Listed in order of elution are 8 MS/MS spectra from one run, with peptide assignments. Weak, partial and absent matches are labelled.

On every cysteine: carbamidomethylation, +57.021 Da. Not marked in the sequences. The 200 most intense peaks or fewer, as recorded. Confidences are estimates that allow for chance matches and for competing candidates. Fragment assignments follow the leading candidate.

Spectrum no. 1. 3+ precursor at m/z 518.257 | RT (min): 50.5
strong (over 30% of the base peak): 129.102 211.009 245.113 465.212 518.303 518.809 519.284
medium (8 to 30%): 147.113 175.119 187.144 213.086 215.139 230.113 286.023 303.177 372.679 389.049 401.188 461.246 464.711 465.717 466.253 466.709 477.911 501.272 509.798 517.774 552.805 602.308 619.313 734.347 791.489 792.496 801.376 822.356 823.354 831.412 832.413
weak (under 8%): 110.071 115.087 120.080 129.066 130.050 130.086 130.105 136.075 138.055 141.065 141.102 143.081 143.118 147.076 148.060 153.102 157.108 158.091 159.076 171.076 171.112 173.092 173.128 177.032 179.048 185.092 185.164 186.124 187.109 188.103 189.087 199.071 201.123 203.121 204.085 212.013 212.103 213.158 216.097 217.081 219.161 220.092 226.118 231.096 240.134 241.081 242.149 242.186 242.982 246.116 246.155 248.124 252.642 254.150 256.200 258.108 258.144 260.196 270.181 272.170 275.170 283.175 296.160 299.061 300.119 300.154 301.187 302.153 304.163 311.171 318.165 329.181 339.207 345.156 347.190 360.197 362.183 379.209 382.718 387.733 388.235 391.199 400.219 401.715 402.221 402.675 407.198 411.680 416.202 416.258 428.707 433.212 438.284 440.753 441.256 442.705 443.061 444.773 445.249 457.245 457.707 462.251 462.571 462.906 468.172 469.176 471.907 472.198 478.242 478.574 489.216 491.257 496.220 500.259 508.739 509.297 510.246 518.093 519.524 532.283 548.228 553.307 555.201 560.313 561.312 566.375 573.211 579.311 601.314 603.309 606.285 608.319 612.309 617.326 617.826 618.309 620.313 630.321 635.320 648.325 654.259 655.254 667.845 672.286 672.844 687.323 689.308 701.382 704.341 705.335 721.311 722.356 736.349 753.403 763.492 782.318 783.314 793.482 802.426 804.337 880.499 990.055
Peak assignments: 175.119 -> y1, 246.155 -> y2, 360.197 -> y3, 461.246 -> y4, 532.283 -> y5, 619.313 -> y6, 734.347 -> y7, 416.202 -> y8^2+, 242.149 -> b2, 379.209 -> b3, 635.320 -> b6, 318.165 -> b6^2+, 722.356 -> b7, 157.108 -> y1-H2O, 158.091 -> y1-NH3, 407.198 -> y8-H2O^2+, 362.183 -> b3-NH3, 704.341 -> b7-H2O, 705.335 -> b7-NH3, 110.071 -> Imm-H, 462.251 -> y4 isotope, 620.313 -> y6 isotope
Sequence: QLHAGQSPDSATNAR (medium, 80%)
Precursor neutral mass: 1551.749 Da

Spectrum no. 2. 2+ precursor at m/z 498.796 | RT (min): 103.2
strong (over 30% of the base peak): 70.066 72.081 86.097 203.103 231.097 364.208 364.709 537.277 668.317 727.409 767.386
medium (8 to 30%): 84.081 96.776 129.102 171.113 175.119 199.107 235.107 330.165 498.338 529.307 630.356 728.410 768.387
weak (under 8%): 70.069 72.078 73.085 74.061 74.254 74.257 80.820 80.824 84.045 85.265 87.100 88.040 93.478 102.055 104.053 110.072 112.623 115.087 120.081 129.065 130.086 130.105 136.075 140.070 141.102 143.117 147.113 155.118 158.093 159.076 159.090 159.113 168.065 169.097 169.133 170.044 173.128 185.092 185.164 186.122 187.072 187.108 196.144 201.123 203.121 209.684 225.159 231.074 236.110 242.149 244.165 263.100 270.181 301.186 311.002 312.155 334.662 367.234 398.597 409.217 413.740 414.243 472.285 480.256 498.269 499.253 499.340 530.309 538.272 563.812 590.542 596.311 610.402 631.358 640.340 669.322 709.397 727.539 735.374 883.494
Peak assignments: 175.119 -> y1, 472.285 -> y4, 529.307 -> y5, 630.356 -> y6, 727.409 -> y7, 364.208 -> y7^2+, 413.740 -> y8^2+, 883.494 -> y9, 171.113 -> b2, 270.181 -> b3, 367.234 -> b4, 158.093 -> y1-NH3, 709.397 -> y7-H2O, 143.117 -> a2, 159.076 -> internal-TG, 173.128 -> internal-TV-CO, 199.107 -> internal-PT, 201.123 -> internal-TV, 70.066 -> Imm-P, 72.081 -> Imm-V, 74.061 -> Imm-T, 86.097 -> Imm-L/I, 73.085 -> Imm-V isotope, 87.100 -> Imm-L/I isotope, 364.709 -> y7^2+ isotope, 414.243 -> y8^2+ isotope, 530.309 -> y5 isotope, 631.358 -> y6 isotope, 728.410 -> y7 isotope
Sequence: LGVPTGPTVR (high, 99%)
Formula: C44H77N13O13 | Matched intensity: 52% | Precursor neutral mass: 995.577 Da | Residues the ladder does not order: P7-V9

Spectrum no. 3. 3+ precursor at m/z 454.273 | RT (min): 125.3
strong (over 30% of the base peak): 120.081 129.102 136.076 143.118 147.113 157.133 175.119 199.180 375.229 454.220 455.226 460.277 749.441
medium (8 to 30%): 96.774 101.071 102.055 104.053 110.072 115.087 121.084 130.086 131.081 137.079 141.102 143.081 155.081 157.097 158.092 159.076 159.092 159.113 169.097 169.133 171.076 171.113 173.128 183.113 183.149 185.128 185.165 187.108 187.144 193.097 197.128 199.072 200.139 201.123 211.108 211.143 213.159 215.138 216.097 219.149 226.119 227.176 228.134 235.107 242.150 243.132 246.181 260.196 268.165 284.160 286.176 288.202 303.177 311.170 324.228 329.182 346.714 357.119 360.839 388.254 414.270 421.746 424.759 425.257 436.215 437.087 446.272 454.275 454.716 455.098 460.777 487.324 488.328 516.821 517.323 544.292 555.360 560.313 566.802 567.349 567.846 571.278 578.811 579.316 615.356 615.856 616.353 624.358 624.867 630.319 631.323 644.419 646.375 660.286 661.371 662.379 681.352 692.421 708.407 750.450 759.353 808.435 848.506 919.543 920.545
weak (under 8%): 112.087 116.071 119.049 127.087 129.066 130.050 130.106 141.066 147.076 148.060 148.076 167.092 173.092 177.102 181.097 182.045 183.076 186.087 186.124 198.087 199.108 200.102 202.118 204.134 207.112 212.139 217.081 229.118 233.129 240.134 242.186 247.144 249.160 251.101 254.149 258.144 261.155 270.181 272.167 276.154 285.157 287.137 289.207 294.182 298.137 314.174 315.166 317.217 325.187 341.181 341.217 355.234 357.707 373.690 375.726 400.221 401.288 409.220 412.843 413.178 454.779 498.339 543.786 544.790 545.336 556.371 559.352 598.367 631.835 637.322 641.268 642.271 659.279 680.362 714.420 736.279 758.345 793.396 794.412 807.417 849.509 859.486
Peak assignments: 175.119 -> y1, 288.202 -> y2, 401.288 -> y3, 498.339 -> y4, 555.360 -> y5, 692.421 -> y6, 346.714 -> y6^2+, 749.441 -> y7, 375.229 -> y7^2+, 848.506 -> y8, 424.759 -> y8^2+, 919.543 -> y9, 460.277 -> y9^2+, 516.821 -> y10^2+, 567.349 -> y11^2+, 624.358 -> y12^2+, 228.134 -> b2, 329.182 -> b3, 158.092 -> y1-NH3, 615.356 -> y12-H2O^2+, 615.856 -> y12-NH3^2+, 211.108 -> b2-NH3, 311.170 -> b3-H2O, 200.139 -> a2, 454.275 -> precursor^3+, 268.165 -> internal-GPL, 286.176 -> internal-TIA, 324.228 -> internal-PLL, 341.217 -> internal-IAVG, 400.221 -> internal-NTIA, 110.072 -> Imm-H, 112.087 -> Imm-R-NH3, 289.207 -> y2 isotope, 425.257 -> y8^2+ isotope, 460.777 -> y9^2+ isotope, 517.323 -> y10^2+ isotope, 567.846 -> y11^2+ isotope, 616.353 -> y12-NH3^2+ isotope, 750.450 -> y7 isotope, 849.509 -> y8 isotope, 920.545 -> y9 isotope
Sequence: INTIAVGHGPLLR (high, 99%)
Formula: C61H105N19O16 | Matched intensity: 24% | Precursor neutral mass: 1359.797 Da | Residues the ladder does not order: none

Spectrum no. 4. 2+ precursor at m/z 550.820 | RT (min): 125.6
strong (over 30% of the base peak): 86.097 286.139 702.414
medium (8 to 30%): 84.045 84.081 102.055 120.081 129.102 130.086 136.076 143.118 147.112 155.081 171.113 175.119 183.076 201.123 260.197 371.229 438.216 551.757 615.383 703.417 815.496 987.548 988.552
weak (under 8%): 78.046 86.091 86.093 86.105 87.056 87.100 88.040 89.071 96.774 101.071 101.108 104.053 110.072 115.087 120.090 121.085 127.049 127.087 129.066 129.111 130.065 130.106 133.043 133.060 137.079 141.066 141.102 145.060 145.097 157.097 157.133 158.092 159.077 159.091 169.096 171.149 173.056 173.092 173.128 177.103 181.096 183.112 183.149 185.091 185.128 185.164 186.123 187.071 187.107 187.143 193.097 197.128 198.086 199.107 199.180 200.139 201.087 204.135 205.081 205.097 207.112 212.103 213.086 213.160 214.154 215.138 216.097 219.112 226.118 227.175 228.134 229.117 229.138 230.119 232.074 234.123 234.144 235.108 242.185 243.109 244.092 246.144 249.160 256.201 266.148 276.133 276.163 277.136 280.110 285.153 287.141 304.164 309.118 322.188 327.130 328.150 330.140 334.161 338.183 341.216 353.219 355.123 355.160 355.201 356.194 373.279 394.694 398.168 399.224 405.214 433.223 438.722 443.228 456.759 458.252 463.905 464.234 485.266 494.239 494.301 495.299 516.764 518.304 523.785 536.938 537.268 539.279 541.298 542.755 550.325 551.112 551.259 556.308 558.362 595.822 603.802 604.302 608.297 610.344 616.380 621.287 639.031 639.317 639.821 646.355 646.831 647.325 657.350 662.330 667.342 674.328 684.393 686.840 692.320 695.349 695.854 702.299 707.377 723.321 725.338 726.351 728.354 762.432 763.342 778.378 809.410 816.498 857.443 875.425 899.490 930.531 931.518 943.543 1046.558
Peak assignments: 147.112 -> y1, 260.197 -> y2, 373.279 -> y3, 558.362 -> y5, 615.383 -> y6, 702.414 -> y7, 815.496 -> y8, 930.531 -> y9, 987.548 -> y10, 171.113 -> b2, 286.139 -> b3, 399.224 -> b4, 728.354 -> b8, 129.102 -> y1-H2O, 130.086 -> y1-NH3, 242.185 -> y2-H2O, 456.759 -> y9-H2O^2+, 485.266 -> y10-H2O^2+, 143.118 -> a2, 371.229 -> a4, 127.049 -> internal-SG-H2O, 145.060 -> internal-SG, 173.056 -> internal-GD, 173.128 -> internal-LS-CO, 183.112 -> internal-LS-H2O, 199.180 -> internal-IL-CO, 201.123 -> internal-LS, 227.175 -> internal-IL, 229.117 -> internal-DL, 243.109 -> internal-GGQ, 330.140 -> internal-SGGQ, 356.194 -> internal-GGQI, 84.045 -> Imm-Q-NH3, 84.081 -> Imm-K-NH3, 86.097 -> Imm-L/I, 88.040 -> Imm-D, 101.071 -> Imm-Q, 101.108 -> Imm-K, 87.100 -> Imm-L/I isotope, 230.119 -> internal-DL isotope, 287.141 -> b3 isotope, 616.380 -> y6 isotope, 703.417 -> y7 isotope, 816.498 -> y8 isotope, 988.552 -> y10 isotope
Sequence: LGDLSGGQILK (high, 99%)
Formula: C48H85N13O16 | Matched intensity: 53% | Precursor neutral mass: 1099.625 Da | Residues the ladder does not order: G7-Q8

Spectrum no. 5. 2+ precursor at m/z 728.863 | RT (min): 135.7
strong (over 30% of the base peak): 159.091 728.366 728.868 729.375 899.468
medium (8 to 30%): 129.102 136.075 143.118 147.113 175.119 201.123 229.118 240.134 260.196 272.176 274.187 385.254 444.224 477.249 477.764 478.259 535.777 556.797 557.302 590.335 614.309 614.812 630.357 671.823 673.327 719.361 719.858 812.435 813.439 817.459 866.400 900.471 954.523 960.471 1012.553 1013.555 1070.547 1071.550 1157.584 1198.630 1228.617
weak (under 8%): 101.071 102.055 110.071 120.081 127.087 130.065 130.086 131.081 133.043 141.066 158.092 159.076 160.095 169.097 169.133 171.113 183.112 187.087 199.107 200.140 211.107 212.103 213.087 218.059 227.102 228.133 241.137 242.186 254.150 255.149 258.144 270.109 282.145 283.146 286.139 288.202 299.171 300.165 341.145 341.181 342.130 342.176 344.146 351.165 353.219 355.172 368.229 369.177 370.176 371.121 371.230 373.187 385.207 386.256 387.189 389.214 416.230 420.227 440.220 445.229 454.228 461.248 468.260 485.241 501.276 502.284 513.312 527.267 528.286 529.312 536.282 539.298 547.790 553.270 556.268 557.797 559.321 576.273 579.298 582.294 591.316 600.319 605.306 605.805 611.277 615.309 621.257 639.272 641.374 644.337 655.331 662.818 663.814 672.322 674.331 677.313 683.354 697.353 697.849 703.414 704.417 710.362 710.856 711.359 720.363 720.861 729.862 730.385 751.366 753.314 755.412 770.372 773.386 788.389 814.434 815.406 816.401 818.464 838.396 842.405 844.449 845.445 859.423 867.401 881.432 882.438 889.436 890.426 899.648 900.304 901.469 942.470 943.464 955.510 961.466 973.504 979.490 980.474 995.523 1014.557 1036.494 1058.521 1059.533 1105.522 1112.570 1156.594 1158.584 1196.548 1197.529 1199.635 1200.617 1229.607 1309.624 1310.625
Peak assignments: 147.113 -> y1, 260.196 -> y2, 420.227 -> y3, 477.249 -> y4, 590.335 -> y5, 703.414 -> y6, 817.459 -> y7, 954.523 -> y8, 477.764 -> y8^2+, 528.286 -> y9^2+, 556.797 -> y10^2+, 614.309 -> y11^2+, 671.823 -> y12^2+, 229.118 -> b2, 344.146 -> b3, 639.272 -> b6, 753.314 -> b7, 866.400 -> b8, 979.490 -> b9, 1036.494 -> b10, 1196.548 -> b11, 1309.624 -> b12, 129.102 -> y1-H2O, 130.086 -> y1-NH3, 242.186 -> y2-H2O, 547.790 -> y10-H2O^2+, 605.306 -> y11-H2O^2+, 662.818 -> y12-H2O^2+, 211.107 -> b2-H2O, 621.257 -> b6-H2O, 201.123 -> a2, 611.277 -> a6, 719.361 -> precursor-H2O^2+, 728.366 -> precursor^2+, 444.224 -> internal-LLGC, 110.071 -> Imm-H, 133.043 -> Imm-C(cam), 445.229 -> internal-LLGC isotope, 557.302 -> y10^2+ isotope, 605.805 -> y11-H2O^2+ isotope, 614.812 -> y11^2+ isotope, 615.309 -> y11^2+ 2nd isotope, 672.322 -> y12^2+ isotope, 704.417 -> y6 isotope, 719.858 -> precursor-H2O^2+ isotope, 720.363 -> precursor-H2O^2+ 2nd isotope, 720.861 -> precursor-H2O^2+ 3rd isotope, 728.868 -> precursor^2+ isotope, 729.375 -> precursor^2+ 2nd isotope, 818.464 -> y7 isotope, 867.401 -> b8 isotope, 1310.625 -> b12 isotope
Sequence: LDDGTHNLLGCLK picked at isotope +1 (fairly high, 90%)
Formula: C61H102N18O21S | Matched intensity: 44% | Precursor neutral mass: 1455.711 Da (M+1 peak) | Residues the ladder does not order: none

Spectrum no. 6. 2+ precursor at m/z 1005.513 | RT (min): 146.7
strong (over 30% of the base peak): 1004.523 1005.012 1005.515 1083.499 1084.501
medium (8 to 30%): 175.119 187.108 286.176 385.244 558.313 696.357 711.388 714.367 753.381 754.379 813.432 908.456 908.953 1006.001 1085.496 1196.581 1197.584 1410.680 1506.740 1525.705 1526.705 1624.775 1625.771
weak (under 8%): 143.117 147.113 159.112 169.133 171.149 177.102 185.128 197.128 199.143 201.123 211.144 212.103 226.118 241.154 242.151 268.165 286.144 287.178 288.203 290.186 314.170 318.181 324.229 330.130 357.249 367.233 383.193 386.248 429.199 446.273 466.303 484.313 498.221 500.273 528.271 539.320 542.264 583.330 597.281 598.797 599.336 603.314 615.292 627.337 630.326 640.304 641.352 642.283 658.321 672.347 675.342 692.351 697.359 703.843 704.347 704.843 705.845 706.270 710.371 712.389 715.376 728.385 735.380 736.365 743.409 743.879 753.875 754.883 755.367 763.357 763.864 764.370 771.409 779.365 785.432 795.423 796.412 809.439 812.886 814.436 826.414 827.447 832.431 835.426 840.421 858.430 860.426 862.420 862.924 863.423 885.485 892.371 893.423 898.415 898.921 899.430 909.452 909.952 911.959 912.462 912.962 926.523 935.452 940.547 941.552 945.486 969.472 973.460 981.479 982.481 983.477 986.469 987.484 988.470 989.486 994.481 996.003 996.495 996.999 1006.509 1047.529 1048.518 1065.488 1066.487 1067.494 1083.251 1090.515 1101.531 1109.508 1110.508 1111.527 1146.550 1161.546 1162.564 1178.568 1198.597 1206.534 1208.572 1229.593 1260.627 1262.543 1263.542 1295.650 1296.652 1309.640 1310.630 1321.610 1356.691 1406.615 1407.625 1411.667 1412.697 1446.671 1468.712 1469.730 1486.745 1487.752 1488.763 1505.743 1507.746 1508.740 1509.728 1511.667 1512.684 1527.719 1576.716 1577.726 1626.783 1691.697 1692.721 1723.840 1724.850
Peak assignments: 175.119 -> y1, 288.203 -> y2, 446.273 -> y4, 583.330 -> y5, 711.388 -> y6, 826.414 -> y7, 1083.499 -> y9, 1196.581 -> y10, 598.797 -> y10^2+, 1295.650 -> y11, 1410.680 -> y12, 705.845 -> y12^2+, 1525.705 -> y13, 763.357 -> y13^2+, 1624.775 -> y14, 812.886 -> y14^2+, 1723.840 -> y15, 862.420 -> y15^2+, 911.959 -> y16^2+, 187.108 -> b2, 286.176 -> b3, 385.244 -> b4, 484.313 -> b5, 599.336 -> b6, 714.367 -> b7, 813.432 -> b8, 926.523 -> b9, 1065.488 -> y9-H2O, 1178.568 -> y10-H2O, 268.165 -> b3-H2O, 367.233 -> b4-H2O, 466.303 -> b5-H2O, 696.357 -> b7-H2O, 795.423 -> b8-H2O, 159.112 -> a2, 357.249 -> a4, 996.003 -> precursor-H2O^2+, 1005.012 -> precursor^2+, 171.149 -> internal-VV-CO, 185.128 -> internal-AL, 199.143 -> internal-VV, 211.144 -> internal-LP, 314.170 -> internal-VVD, 330.130 -> internal-VDD, 429.199 -> internal-VVDD, 287.178 -> b3 isotope, 386.248 -> b4 isotope, 697.359 -> b7-H2O isotope, 712.389 -> y6 isotope, 715.376 -> b7 isotope, 763.864 -> y13^2+ isotope, 814.436 -> b8 isotope, 862.924 -> y15^2+ isotope, 863.423 -> y15^2+ 2nd isotope, 912.462 -> y16^2+ isotope, 912.962 -> y16^2+ 2nd isotope, 1005.515 -> precursor^2+ isotope, 1066.487 -> y9-H2O isotope, 1067.494 -> y9-H2O 2nd isotope, 1084.501 -> y9 isotope, 1085.496 -> y9 2nd isotope, 1197.584 -> y10 isotope, 1198.597 -> y10 2nd isotope, 1296.652 -> y11 isotope, 1526.705 -> y13 isotope, 1527.719 -> y13 2nd isotope, 1625.771 -> y14 isotope, 1626.783 -> y14 2nd isotope, 1724.850 -> y15 isotope
Sequence: SVVVVDDVLPCDQHSALR picked at isotope +1 (high, 99%)
Formula: C85H141N25O29S | Matched intensity: 59% | Precursor neutral mass: 2009.011 Da (M+1 peak) | Residues the ladder does not order: S1-V2, P10-C11, S15-A16

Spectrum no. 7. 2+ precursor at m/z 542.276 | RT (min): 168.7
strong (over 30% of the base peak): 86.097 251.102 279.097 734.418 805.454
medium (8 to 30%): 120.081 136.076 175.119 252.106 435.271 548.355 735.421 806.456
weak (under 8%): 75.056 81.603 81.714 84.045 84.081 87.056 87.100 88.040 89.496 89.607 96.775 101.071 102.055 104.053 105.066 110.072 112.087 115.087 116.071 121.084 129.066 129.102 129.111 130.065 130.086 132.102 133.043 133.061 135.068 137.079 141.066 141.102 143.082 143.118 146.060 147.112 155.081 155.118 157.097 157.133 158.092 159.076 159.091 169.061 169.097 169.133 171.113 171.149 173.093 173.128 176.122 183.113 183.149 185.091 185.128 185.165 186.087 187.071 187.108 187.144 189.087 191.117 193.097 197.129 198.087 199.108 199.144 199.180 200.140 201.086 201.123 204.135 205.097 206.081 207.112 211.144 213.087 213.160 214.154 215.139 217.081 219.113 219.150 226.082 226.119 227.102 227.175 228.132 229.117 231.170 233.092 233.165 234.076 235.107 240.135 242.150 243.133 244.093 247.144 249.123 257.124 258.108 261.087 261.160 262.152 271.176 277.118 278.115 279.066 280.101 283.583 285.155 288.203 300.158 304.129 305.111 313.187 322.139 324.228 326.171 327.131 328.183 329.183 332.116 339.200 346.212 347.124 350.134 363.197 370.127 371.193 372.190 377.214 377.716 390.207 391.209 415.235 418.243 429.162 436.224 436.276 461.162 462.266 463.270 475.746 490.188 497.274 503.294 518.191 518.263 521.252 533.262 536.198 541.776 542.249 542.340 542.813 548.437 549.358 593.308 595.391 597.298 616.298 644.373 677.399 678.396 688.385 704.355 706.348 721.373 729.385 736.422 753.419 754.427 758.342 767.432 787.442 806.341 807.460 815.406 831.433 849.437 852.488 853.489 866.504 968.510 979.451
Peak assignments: 175.119 -> y1, 288.203 -> y2, 435.271 -> y3, 548.355 -> y4, 677.399 -> y5, 339.200 -> y5^2+, 734.418 -> y6, 805.454 -> y7, 968.510 -> y8, 279.097 -> b2, 350.134 -> b3, 536.198 -> b5, 158.092 -> y1-NH3, 271.176 -> y2-NH3, 418.243 -> y3-NH3, 787.442 -> y7-H2O, 261.087 -> b2-H2O, 518.191 -> b5-H2O, 88.040 -> a1, 251.102 -> a2, 322.139 -> a3, 101.071 -> internal-AG-CO, 129.066 -> internal-AG, 159.076 -> internal-GE-CO, 169.061 -> internal-GE-H2O, 187.071 -> internal-GE, 207.112 -> internal-YA-CO, 215.139 -> internal-EI-CO, 233.165 -> internal-IF-CO, 235.107 -> internal-YA, 243.133 -> internal-EI, 258.108 -> internal-AGE, 261.160 -> internal-IF, 371.193 -> internal-AGEI, 84.045 -> Imm-E-H2O, 86.097 -> Imm-L/I, 102.055 -> Imm-E, 112.087 -> Imm-R-NH3, 120.081 -> Imm-F, 136.076 -> Imm-Y, 87.100 -> Imm-L/I isotope, 121.084 -> Imm-F isotope, 137.079 -> Imm-Y isotope, 176.122 -> y1 isotope, 252.106 -> a2 isotope, 280.101 -> b2 isotope, 436.276 -> y3 isotope, 549.358 -> y4 isotope, 735.421 -> y6 isotope, 736.422 -> y6 2nd isotope, 806.456 -> y7 isotope, 807.460 -> y7 2nd isotope
Sequence: N[Deamidated]YAGEIFLR (high, 98%)
Formula: C50H74N12O15 | Matched intensity: 71% | Precursor neutral mass: 1082.537 Da | Residues the ladder does not order: none

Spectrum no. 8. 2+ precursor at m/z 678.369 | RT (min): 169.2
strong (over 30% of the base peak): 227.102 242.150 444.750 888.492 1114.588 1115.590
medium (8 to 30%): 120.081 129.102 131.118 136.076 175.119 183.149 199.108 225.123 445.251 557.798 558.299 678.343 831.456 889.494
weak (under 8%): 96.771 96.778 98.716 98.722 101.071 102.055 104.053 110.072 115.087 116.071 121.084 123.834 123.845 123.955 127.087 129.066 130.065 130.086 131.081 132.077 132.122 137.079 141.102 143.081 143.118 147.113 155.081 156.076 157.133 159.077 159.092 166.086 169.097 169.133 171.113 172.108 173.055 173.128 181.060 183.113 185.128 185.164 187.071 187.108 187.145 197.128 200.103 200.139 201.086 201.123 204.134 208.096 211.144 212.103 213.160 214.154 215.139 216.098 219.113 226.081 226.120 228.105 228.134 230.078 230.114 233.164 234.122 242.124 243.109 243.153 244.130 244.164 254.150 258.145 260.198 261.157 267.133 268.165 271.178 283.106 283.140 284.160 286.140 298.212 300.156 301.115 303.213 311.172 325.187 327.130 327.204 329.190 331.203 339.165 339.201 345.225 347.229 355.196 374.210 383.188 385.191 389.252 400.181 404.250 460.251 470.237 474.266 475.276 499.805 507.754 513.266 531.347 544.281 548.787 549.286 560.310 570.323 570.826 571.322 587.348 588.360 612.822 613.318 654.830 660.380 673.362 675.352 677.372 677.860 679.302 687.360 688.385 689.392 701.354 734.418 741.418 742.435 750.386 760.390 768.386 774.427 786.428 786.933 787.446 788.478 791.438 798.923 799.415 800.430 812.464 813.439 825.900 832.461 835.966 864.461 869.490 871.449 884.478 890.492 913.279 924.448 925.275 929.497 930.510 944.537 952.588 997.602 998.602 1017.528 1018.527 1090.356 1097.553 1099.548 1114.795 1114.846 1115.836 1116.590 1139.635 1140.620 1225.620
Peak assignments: 175.119 -> y1, 345.225 -> y3, 474.266 -> y4, 587.348 -> y5, 734.418 -> y6, 791.438 -> y7, 888.492 -> y8, 444.750 -> y8^2+, 1017.528 -> y9, 1114.588 -> y10, 557.798 -> y10^2+, 242.150 -> b2, 339.201 -> b3, 271.178 -> y2-NH3, 570.323 -> y5-NH3, 1097.553 -> y10-NH3, 548.787 -> y10-H2O^2+, 549.286 -> y10-NH3^2+, 1225.620 -> y11-NH3, 612.822 -> y11-H2O^2+, 225.123 -> b2-NH3, 864.461 -> b8-H2O, 214.154 -> a2, 127.087 -> internal-PG-CO, 143.118 -> internal-GL-CO, 155.081 -> internal-PG, 159.077 -> internal-EG-CO, 171.113 -> internal-GL, 187.071 -> internal-EG, 199.108 -> internal-PE-CO, 226.120 -> internal-QP, 227.102 -> internal-PE, 300.156 -> internal-LEG, 101.071 -> Imm-Q, 102.055 -> Imm-E, 120.081 -> Imm-F, 121.084 -> Imm-F isotope, 228.105 -> internal-PE isotope, 243.153 -> b2 isotope, 445.251 -> y8^2+ isotope, 558.299 -> y10^2+ isotope, 571.322 -> y5-NH3 isotope, 613.318 -> y11-H2O^2+ isotope, 889.494 -> y8 isotope, 890.492 -> y8 2nd isotope, 1018.527 -> y9 isotope, 1115.590 -> y10 isotope, 1116.590 -> y10 2nd isotope
Sequence: IQPEPGFLEGLR (high, 99%)
Formula: C62H98N16O18 | Matched intensity: 59% | Precursor neutral mass: 1354.723 Da | Residues the ladder does not order: I1-Q2, G10-L11

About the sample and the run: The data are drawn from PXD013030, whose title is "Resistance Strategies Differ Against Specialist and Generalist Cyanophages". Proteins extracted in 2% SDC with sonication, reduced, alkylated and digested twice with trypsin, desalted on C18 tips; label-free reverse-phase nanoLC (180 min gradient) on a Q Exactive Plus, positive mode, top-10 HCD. Conditions of this sample: organism: Synechococcus; treatment: cyanophage infection. Proteolysis was carried out with trypsin. The method of fragmentation was HCD.